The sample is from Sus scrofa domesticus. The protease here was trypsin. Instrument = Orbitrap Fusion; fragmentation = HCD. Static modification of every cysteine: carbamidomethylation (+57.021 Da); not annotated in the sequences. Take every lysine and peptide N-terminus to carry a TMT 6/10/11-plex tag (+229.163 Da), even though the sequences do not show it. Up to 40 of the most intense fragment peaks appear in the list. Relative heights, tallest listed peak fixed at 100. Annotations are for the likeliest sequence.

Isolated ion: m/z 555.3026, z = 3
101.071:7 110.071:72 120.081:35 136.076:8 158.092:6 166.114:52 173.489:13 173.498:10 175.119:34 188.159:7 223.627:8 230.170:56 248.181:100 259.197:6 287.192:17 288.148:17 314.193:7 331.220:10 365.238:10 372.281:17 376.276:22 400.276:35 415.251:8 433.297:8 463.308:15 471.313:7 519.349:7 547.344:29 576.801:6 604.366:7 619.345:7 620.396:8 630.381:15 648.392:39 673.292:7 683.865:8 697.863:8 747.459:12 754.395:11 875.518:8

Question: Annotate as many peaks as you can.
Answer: 230.170 (tag ion), 166.114 (y(2)^2), 648.392 (b(4)), 120.081 (Imm-F), 400.276 (b(2)), 175.119 (y(1)), 547.344 (b(3)), 287.192 (b(1)), 372.281 (a(2)), 288.148 (y(4)^2), 630.381 (b(4)-H2O), 747.459 (b(5)), 331.220 (y(2)), 223.627 (y(3)^2), 875.518 (b(6)), 620.396 (a(4)), 101.071 (Imm-Q), 519.349 (a(3)), 673.292 (y(5)-NH3), 314.193 (y(2)-NH3), 259.197 (a(1)), 158.092 (y(1)-NH3)

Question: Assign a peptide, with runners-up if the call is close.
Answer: GIFTVQVDEDRR
Confidence: 99%

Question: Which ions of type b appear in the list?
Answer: b1, b2, b3, b4, b5 and b6.

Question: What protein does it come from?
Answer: Laminin subunit alpha-2 (A0A8D1AS40), residues 2742 to 2753 (shared; other genes: 23).

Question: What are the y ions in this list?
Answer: y1, y2, y3 and y4.

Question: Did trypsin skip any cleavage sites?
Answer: 1: after R11.